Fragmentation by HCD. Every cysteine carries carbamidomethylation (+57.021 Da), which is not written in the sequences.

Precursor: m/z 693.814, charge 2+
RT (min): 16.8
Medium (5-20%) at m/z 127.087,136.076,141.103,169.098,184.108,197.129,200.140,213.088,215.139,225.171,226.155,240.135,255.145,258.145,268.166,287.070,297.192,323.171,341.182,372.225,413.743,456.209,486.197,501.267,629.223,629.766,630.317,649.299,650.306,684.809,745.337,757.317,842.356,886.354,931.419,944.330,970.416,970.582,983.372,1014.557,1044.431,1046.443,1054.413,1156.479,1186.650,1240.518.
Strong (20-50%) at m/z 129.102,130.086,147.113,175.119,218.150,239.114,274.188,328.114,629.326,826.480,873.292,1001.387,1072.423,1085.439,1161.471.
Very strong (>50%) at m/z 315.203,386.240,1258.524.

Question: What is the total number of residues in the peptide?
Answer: It contains 12 residues.

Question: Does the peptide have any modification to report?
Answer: No reportable modification.

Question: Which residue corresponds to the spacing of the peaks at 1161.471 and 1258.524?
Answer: The interval measures 97.053 and matches proline (P), residue mass 97.053.

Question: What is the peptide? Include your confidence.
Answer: KPDDWDEDAPAK
Assignment confidence: 99%
Other candidates: nothing close

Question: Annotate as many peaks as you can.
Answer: 147.113: y1, 218.150: y2, 315.203: y3, 386.240: y4, 501.267: y5, 745.337: y7, 931.419: y8, 1046.443: y9, 1161.471: y10, 1258.524: y11, 629.766: y11++, 226.155: b2, 341.182: b3, 456.209: b4, 757.317: b6, 886.354: b7, 1001.387: b8, 1072.423: b9, 1240.518: b11, 129.102: y1-H2O, 130.086: y1-NH3, 200.140: y2-H2O, 297.192: y3-H2O, 323.171: b3-H2O, 983.372: b8-H2O, 1054.413: b9-H2O, 1044.431: a9, 684.809: precursor-H2O++, 141.103: internal AP-CO, 169.098: internal AP, 213.088: internal PD, 240.135: internal APA, 328.114: internal PDD, 629.223: internal PDDWD

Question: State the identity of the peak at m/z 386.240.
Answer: The annotation at m/z 386.240 is y4, which stands for the last 4 residues (APAK), charge 1+.

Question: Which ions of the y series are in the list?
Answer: y1, y2, y3, y4, y5, y7, y8, y9, y10 and y11.

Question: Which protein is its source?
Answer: Calnexin (CANX, P27824), residues 300 to 311.